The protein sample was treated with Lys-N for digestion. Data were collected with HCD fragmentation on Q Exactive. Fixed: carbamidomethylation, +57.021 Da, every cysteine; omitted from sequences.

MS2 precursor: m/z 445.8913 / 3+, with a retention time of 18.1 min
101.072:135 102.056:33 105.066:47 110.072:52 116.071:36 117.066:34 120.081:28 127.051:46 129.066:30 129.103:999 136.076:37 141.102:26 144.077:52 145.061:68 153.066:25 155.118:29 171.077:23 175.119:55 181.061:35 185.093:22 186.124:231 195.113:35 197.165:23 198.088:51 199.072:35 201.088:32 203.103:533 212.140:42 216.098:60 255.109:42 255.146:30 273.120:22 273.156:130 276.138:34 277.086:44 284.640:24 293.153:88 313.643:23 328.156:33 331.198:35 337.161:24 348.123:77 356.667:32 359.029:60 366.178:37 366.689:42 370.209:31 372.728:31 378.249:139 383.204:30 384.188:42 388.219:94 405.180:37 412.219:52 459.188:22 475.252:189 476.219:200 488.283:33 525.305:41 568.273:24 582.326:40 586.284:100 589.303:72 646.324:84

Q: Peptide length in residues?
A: Length: 13 residues.

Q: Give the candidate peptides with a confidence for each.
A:
#1 KM(ox)EALGSQSGKPS (confidence 0.99)

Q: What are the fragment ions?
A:
ion	m/z
y2	203.10
b4	476.22
y5	475.25
Q immonium	101.07
int(SGK)	273.16
y6-NH3	586.28
y4	388.22
y6-H2O 2+	293.15
b6	646.32
int(M(ox)EA)	348.12
b5	589.30
b4-CH4SO	412.22
b2-CH4SO	212.14
int(GSQ-H2O)	255.11
b5-CH4SO	525.31
b6-CH4SO	582.33
b3	405.18
y3	331.20
b2	276.14
E immonium	102.06
y4-H2O	370.21
int(SGK-H2O)	255.15
y7-NH3 2+	337.16
y2-H2O	185.09
int(GSQ)	273.12
b4-NH3	459.19

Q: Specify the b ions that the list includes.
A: b2, b3, b4, b5 and b6.